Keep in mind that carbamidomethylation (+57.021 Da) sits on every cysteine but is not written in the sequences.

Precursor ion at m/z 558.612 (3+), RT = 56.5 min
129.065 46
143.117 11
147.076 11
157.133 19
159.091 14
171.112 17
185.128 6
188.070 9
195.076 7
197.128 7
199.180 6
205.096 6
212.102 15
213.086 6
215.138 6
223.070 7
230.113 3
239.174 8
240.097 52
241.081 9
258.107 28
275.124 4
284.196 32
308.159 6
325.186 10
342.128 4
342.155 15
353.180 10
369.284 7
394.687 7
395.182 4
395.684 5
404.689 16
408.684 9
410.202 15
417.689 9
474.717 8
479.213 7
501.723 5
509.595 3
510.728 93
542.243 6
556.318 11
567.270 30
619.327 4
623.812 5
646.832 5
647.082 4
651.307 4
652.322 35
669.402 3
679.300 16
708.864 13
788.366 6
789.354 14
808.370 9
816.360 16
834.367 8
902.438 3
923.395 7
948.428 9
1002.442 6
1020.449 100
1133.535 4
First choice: EQIGLIPDEK(+72.02)HHW
Estimated probability: 75%
Not ruled out: n/a
Interpreted peaks: int(IG-CO) (143.117), Imm-W (159.091), int(IG) (171.112), y1 (205.096), int(PD) (213.086), a2 (230.113), b2-H2O (240.097), b2-NH3 (241.081), b2 (258.107), int(HH) (275.124), int(IGL) (284.196), int(PDE) (342.128), y2 (342.155), b3-H2O (353.180), y5-H2O 2+ (395.684), y5 2+ (404.689), b4-H2O (410.202), y3 (479.213), y7-H2O 2+ (501.723), y7 2+ (510.728), int(PDEK(+72.02)) (542.243), y8 2+ (567.270), y9 2+ (623.812), y10 2+ (652.322), int(PDEK(+72.02)H) (679.300), y11 2+ (708.864), y5 (808.370), int(PDEK(+72.02)HH) (816.360), y6 (923.395), y7-H2O (1002.442), y7 (1020.449), y8 (1133.535)

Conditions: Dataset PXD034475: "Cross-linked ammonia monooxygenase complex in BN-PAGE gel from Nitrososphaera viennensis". This sample is of Nitrososphaera viennensis EN76 origin. The sample: strain: EN76; material: membrane protein complex (ammonia monooxygenase band); treatment: DSSO cross-linking; medium: freshwater medium with ammonium chloride and pyruvate, continuous culture; extract: DDM membrane extract, BN-PAGE band 7. The protease here was trypsin. Tandem mass spectra were obtained on Q Exactive HF by means of HCD fragmentation.